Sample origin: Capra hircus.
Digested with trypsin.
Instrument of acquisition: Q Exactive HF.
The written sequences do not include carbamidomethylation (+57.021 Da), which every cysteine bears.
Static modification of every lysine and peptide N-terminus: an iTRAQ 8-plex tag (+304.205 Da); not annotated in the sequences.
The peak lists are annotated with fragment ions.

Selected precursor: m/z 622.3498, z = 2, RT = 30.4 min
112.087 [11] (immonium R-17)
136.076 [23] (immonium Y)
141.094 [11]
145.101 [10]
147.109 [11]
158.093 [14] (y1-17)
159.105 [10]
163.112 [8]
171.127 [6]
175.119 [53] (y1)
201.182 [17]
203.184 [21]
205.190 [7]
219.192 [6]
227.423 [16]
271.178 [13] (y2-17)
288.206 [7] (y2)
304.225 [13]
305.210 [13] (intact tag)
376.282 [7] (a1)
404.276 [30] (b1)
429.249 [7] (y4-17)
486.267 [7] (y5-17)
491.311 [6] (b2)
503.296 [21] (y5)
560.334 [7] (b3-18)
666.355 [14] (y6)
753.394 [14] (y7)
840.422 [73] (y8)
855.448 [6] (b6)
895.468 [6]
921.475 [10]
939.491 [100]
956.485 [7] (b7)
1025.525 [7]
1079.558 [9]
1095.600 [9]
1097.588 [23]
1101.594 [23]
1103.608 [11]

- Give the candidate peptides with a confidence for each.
  VSSYGGTLR, probability 0.99